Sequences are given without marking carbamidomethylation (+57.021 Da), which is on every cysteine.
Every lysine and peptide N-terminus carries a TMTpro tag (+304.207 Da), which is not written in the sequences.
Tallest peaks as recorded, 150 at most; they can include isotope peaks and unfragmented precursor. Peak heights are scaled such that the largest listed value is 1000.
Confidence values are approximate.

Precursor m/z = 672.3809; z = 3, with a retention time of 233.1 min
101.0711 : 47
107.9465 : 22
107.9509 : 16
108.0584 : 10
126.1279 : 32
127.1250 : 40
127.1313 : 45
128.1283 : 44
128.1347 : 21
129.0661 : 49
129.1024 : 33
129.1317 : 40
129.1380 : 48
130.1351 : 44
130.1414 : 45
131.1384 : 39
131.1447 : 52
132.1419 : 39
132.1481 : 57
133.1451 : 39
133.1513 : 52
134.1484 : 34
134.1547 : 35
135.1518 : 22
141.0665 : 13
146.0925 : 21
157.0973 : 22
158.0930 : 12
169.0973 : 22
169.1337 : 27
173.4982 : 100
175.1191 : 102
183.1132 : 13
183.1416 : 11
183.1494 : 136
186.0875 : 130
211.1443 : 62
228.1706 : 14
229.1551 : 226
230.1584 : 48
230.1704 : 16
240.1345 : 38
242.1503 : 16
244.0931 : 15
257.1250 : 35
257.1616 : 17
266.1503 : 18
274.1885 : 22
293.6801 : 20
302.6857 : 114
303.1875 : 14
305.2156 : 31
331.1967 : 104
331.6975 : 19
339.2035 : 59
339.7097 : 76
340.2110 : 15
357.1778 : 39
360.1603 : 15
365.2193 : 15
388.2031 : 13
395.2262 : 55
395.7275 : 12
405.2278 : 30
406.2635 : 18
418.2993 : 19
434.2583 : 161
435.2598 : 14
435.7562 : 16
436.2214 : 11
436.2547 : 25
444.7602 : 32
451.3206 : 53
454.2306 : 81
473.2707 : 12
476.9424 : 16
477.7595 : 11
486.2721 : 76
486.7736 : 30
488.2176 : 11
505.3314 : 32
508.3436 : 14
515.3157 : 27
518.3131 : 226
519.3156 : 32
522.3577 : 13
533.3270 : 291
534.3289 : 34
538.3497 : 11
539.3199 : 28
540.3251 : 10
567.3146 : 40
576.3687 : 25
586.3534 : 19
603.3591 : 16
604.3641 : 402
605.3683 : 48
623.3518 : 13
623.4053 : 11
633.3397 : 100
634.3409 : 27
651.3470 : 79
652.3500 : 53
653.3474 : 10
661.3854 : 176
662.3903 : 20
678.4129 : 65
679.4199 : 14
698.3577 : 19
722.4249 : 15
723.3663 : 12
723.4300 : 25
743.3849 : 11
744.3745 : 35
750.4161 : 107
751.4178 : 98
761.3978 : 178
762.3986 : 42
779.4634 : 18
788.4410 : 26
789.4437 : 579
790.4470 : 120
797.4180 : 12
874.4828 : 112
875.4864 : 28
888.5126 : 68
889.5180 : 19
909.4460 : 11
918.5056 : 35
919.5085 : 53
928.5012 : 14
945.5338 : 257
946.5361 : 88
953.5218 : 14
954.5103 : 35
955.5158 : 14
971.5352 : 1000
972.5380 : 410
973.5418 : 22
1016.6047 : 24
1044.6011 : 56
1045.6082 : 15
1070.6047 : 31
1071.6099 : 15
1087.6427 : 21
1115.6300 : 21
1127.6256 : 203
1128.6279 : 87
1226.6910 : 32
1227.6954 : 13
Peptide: EVAGQVGVPLQDLMVR, probability 0.99
Chemical formula: C82[13C]7H152N22[15N]2O26S | Precursor mass error: +0.1 ppm | Matched intensity: 78% | Bonds covered: 15 of 15 | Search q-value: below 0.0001 | Measured neutral mass: 2014.121 Da
Fragment annotation: y8 (971.5352); b5 (789.4437); y8 isotope (972.5380); b3 (604.3641); b2 (533.3270); b7 (945.5338); y4 (518.3131); y10 (1127.6256); y6 (761.3978); b4 (661.3854); b1 (434.2583); int PL-CO (183.1494); int GQ (186.0875); b5 isotope (790.4470); y7 (874.4828); y1 (175.1191); y5 (633.3397); b7 isotope (946.5361); y10 isotope (1128.6279); int PLQD (454.2306); y8++ (486.2721); b6 (888.5126); int PL (211.1443); int PLQ (339.2035); reporter (132.1481); b8 (1044.6011); reporter (131.1447); reporter (133.1513); int AG (129.0661); reporter (129.1380); b3 isotope (605.3683); Q immonium (101.0711); reporter (130.1414); reporter (127.1313); reporter (128.1283); reporter (130.1351); y6 isotope (762.3986); reporter (129.1317); int PLQDL (567.3146); reporter (127.1250); int LQD (357.1778); reporter (133.1451); reporter (131.1384); reporter (132.1419); y6-NH3 (744.3745); reporter (134.1547); int AGQ (257.1250); y8-NH3 (954.5103); b2 isotope (534.3289); reporter (134.1484); int VG-CO (129.1024); a2 (505.3314); reporter (126.1279); y4 isotope (519.3156); y11 (1226.6910); tag ion (305.2156); y9 (1070.6047); y3 (405.2278); y8++ isotope (486.7736); y7 isotope (875.4864); y5 isotope (634.3409); b2-H2O (515.3157); a3 (576.3687); a8 (1016.6047); y2 (274.1885); int VG (157.0973); reporter (135.1518); y8 2nd isotope (973.5418); reporter (128.1347); b4 isotope (662.3903); b3-H2O (586.3534); int PLQDLM (698.3577); b6 isotope (889.5180); a1 (406.2635); y2-NH3 (257.1616); int LQ (242.1503); int QD (244.0931); y9 isotope (1071.6099); int DLM (360.1603); b8 isotope (1045.6082); b1 isotope (435.2598); y8-NH3 isotope (955.5158); b7-NH3 (928.5012); y8-H2O (953.5218); y3-NH3 (388.2031); y11 isotope (1227.6954); y1-NH3 (158.0930); y8-NH3++ (477.7595); y6-H2O (743.3849); int QDLM (488.2176)

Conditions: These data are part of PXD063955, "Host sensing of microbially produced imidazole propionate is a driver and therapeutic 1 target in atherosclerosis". Biological source: Mus musculus. The study tests whether the microbial metabolite imidazole propionate (ImP) drives atherosclerosis through the imidazoline-1 receptor in myeloid cells. Mouse bone marrow-derived macrophages and embryonic fibroblasts were treated in vitro with or without ImP (10 µM), with or without the receptor antagonist AGN192403, for 3 h, then analysed by proteomics and phosphoproteomics. For digestion, trypsin was used. Peptides were fragmented with HCD and the spectra were recorded on Orbitrap Fusion.